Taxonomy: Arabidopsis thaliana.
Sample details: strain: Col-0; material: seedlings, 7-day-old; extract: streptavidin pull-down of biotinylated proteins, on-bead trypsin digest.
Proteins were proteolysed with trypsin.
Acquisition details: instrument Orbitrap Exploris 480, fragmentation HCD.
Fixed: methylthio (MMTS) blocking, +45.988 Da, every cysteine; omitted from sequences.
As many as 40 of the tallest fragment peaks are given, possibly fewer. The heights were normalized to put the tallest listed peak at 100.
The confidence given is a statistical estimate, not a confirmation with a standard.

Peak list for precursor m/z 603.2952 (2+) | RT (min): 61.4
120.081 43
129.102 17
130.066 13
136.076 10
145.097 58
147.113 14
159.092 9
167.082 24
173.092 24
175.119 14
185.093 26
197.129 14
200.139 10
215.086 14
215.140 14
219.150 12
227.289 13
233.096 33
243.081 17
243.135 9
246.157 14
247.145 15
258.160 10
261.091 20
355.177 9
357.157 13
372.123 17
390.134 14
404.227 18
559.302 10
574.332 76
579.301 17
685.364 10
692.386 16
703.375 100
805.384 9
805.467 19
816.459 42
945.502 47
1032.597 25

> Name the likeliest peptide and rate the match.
{"EMEIEGIQTR": "99%"}

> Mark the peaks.
mz,ion
175.119,y1
215.140,internal EI-CO
233.096,a2
243.081,b2-H2O
243.135,internal EI
261.091,b2
372.123,b3-H2O
390.134,b3
404.227,y3
574.332,y5
685.364,y6-H2O
703.375,y6
816.459,y7
945.502,y8

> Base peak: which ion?
Assignment for m/z 703.375: y6, i.e. the last 6 residues (EGIQTR), charge 1+.